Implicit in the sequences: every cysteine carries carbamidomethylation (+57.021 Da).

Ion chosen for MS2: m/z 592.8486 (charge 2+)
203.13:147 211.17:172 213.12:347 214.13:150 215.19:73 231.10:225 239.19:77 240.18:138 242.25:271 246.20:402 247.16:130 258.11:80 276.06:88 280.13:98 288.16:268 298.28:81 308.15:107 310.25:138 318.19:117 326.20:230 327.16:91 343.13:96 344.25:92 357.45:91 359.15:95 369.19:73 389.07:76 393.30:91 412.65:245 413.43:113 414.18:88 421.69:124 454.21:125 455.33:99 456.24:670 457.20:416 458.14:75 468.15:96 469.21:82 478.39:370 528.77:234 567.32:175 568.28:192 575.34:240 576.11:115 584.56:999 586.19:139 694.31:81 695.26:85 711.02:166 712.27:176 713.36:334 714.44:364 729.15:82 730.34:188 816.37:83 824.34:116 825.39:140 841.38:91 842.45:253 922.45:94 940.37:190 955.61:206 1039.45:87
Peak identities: y_2 +VK = 246.20, y_3 +L = 359.15, y_4 +P = 456.24, y_6 +KE = 713.36, y_6^2 = 357.45, y_7 +Q = 841.38, b_2 +ET = 231.10, b_6 = 729.15, y_5-H2O = 567.32, y_5-NH3 = 568.28, b_2-H2O = 213.12, b_3-H2O = 326.20, b_4-H2O = 454.21, b_6-NH3 = 712.27, b_8-NH3 = 922.45, a_2 = 203.13
Peptide candidates:
#1 ETLQKEPLVK (confidence 99%)
Modified residues: none | Elemental formula: C53H93N13O17 | Calculated monoisotopic mass: 1183.6812 Da | Precursor mass error: +1.2 ppm | Explained intensity: 31% | Protein match: Aerobic glycerol-3-phosphate dehydrogenase (glpD, P18158) | Location: 147-156 | Stretches of unproven order: E1-T2, K5-E6, V9-K10

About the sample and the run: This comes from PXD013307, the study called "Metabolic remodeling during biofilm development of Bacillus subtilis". Species sampled: Bacillus subtilis subsp. subtilis NCIB 3610 = ATCC 6051 = DSM 10. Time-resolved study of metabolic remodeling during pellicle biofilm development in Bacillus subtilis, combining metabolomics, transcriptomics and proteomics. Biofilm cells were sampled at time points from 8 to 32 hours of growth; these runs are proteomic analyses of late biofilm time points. The sample: strain: NCIB 3610; material: pellicle biofilm cells; time: 32 h. Digestion protease: trypsin. Peptide fragmentation: HCD. MS2 resolution: low (0.5 m/z tolerance).